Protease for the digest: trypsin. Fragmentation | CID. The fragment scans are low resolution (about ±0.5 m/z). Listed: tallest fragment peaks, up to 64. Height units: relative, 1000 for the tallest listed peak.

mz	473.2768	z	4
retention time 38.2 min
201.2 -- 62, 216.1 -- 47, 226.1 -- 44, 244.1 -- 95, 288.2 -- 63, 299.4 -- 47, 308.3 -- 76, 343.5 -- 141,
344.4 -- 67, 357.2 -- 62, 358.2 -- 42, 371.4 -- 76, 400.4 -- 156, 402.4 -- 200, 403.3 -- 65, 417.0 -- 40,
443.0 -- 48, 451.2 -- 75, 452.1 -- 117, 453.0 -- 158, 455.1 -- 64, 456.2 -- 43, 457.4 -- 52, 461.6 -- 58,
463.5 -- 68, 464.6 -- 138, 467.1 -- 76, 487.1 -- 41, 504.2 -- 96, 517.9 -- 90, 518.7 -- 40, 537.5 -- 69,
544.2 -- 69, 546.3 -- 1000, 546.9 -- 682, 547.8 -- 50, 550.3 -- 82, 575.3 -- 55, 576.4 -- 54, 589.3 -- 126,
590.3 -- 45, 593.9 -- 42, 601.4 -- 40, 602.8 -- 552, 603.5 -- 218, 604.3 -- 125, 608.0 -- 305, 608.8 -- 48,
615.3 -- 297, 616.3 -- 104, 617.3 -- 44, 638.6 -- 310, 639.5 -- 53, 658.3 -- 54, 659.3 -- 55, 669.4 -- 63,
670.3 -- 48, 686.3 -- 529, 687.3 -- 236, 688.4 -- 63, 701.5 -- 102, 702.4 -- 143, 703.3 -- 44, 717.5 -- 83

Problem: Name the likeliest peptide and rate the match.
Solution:
- IEDEQALGMQLQK(+6)K(+6)IK(+6)	near certain, 99%

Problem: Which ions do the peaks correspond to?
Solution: 400.4 [y3], 402.4 [y10+++], 487.1 [b4], 517.9 [y8++], 546.3 [y9++], 550.3 [y14+++], 602.8 [y10++], 615.3 [b5], 616.3 [b5 isotope], 638.6 [y11++], 686.3 [b6], 687.3 [b6 isotope], 702.4 [y12++]

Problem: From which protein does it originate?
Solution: Myosin-4 (Myh4, Q5SX39), residues 1098 to 1113 (shared; other genes: 1).

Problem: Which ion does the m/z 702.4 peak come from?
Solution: That's y12++ at m/z 702.4, in other words the last 12 residues (QALGMQLQKKIK), charge 2+.

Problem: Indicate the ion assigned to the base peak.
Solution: m/z 546.3 = y9++; the last 9 residues (GMQLQKKIK), charge 2+.